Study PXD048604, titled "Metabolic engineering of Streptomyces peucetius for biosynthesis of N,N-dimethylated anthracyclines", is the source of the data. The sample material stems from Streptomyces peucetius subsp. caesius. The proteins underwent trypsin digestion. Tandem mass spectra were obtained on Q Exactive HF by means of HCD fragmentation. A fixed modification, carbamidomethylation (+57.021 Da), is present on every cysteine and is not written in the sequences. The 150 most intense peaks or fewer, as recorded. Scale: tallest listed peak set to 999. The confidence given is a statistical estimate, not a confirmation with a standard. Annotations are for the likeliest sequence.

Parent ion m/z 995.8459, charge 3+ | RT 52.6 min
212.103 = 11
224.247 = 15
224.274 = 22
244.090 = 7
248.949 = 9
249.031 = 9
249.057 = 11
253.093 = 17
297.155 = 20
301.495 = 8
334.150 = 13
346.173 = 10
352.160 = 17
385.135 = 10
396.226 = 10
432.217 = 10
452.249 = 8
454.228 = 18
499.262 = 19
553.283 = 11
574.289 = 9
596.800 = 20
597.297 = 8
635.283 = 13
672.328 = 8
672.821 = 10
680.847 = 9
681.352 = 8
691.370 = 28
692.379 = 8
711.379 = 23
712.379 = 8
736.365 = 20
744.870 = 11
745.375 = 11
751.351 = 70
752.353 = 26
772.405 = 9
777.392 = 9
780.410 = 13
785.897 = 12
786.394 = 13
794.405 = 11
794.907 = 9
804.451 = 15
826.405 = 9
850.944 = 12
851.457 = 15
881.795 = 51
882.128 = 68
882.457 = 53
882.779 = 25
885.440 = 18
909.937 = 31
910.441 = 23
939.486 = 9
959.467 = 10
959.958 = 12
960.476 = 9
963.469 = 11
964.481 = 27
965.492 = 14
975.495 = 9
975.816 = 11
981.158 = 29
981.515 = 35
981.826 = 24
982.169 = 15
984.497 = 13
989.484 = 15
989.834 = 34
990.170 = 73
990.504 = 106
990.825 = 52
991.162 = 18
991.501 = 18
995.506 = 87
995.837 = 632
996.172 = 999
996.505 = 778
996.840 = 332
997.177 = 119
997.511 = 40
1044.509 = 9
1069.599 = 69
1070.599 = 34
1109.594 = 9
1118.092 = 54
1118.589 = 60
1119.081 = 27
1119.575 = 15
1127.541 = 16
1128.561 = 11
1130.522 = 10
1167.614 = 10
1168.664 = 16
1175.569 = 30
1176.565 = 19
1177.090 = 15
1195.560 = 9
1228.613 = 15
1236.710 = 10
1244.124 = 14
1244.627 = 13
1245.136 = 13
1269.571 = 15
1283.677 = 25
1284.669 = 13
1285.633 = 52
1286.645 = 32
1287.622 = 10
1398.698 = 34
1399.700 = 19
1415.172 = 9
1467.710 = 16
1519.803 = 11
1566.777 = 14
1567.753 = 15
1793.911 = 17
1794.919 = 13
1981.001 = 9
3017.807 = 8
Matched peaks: 691.370 = y7 | 804.451 = y8 | 964.481 = y9 | 1127.541 = y10 | 1228.613 = y11 | 1285.633 = y12 | 1398.698 = y13 | 1793.911 = y17 | 1118.092 = y20++ | 1244.124 = y22++ | 499.262 = b5 | 751.351 = b7 | 454.228 = b8++ | 596.800 = b10++ | 680.847 = b12++ | 744.870 = b13++ | 794.405 = b14++ | 850.944 = b15++ | 346.173 = y3-NH3 | 981.515 = y18-H2O++ | 1109.594 = y20-NH3++ | 989.484 = b9-NH3 | 1175.569 = b10-NH3 | 672.328 = b12-NH3++ | 736.365 = b13-NH3++ | 785.897 = b14-NH3++ | 989.834 = p-H2O+++ | 990.170 = p-NH3+++ | 995.837 = p+++ | 244.090 = int GAD | 253.093 = int HD | 297.155 = int PAQ | 597.297 = b10++ isotope | 681.352 = b12++ isotope | 692.379 = y7 isotope | 745.375 = b13++ isotope | 752.353 = b7 isotope | 786.394 = b14-NH3++ isotope | 794.907 = b14++ isotope | 965.492 = y9 isotope | 990.504 = p-NH3+++ isotope | 996.172 = p+++ isotope | 996.505 = p+++ 2nd isotope | 996.840 = p+++ 3rd isotope | 1118.589 = y20++ isotope | 1176.565 = b10-NH3 isotope | 1244.627 = y22++ isotope | 1245.136 = y22++ 2nd isotope | 1286.645 = y12 isotope | 1399.700 = y13 isotope | 1794.919 = y17 isotope
Candidate: VGADRHDRVWPAQVLGTYCLGGTLTSR (very strong)
Modifications: only the fixed ones; Elemental formula: C129H205N41O39S; Calculated monoisotopic mass: 2984.5039 Da; Precursor mass error: +4.0 ppm; Precursor neutral mass: 2984.516 Da; Order not fixed by the main ion series: V1-R5, H6-D7, V9-W10, P11-A12, G21-R27